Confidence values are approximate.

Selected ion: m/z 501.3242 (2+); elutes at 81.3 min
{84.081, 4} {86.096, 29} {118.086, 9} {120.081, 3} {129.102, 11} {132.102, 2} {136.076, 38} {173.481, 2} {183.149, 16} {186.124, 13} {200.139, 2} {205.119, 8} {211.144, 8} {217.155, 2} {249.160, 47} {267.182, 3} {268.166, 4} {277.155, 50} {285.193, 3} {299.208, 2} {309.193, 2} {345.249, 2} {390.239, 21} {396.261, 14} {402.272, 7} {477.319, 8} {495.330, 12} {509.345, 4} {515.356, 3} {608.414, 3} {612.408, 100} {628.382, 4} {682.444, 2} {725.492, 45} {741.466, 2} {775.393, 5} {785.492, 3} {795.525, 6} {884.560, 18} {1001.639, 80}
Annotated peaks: 118.086 [y1 +V]; 217.155 [y2 +V]; 345.249 [y3 +K]; 402.272 [y4 +G]; 515.356 [y5 +I]; 612.408 [y6 +P]; 725.492 [y7 +L]; 277.155 [b2 +YL]; 390.239 [b3 +L]; 785.492 [b7]; 884.560 [b8 +V]; 249.160 [a2]; 1001.639 [precursor]; 183.149 [internal LP-CO]; 186.124 [internal GK]; 211.144 [internal LP]; 268.166 [internal PIG]; 285.193 [internal GKV]; 299.208 [internal IGK]; 396.261 [internal PIGK]; 495.330 [internal PIGKV]; 84.081 [immonium K-NH3]; 86.096 [immonium L/I]; 136.076 [immonium Y]
Plausible peptides:
1. YLLPIGKVV: 99%
Elemental formula: C50H84N10O11; Theoretical neutral mass: 1000.6321 Da; Precursor error: +1.7 ppm; Intensity explained: 89%; Bond coverage: 7 of 8; Species: Homo sapiens

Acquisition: Material from Homo sapiens was analysed. The study characterises the HLA class I immunopeptidome of an Ewing sarcoma cell line expressing HLA-A*02:01 to find presented epitopes of the tumour-associated antigen LOXHD1. Cells were analysed before and after interferon gamma exposure, and the eluted peptides were fractionated into pools before LC-MS. Experimental condition: run type: fraction series; strain: SK-N-MC expressing HLA-A*02:01; material: cells; health: Ewing sarcoma; treatment: untreated; extract: HLA class I peptides (bb7.2 immunoprecipitation); fraction: 2. Protease treatment was omitted before the peptides were measured. The instrument used was Orbitrap Fusion.